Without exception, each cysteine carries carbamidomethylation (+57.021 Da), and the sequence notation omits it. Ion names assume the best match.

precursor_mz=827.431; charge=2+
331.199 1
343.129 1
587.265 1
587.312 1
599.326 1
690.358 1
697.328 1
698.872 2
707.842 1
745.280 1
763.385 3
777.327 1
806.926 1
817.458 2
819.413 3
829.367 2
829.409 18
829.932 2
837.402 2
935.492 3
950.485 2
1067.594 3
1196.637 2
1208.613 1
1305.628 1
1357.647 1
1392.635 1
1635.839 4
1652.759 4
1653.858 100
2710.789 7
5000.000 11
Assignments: {"817.458": "y7", "587.312": "y10^2+", "837.402": "b7", "950.485": "b8", "819.413": "b7-H2O", "1653.858": "prec"}
Potential peptides:
1. IHTEENLIQQTTAR (toss-up)

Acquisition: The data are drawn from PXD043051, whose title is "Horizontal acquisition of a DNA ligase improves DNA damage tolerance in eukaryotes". Sample source (organism): Adineta vaga. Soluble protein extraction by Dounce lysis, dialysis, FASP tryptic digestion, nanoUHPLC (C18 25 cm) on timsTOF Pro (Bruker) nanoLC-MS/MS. Sample conditions: material: whole animal soluble protein extract. Proteolysis was carried out with trypsin. MS instrument: timsTOF Pro.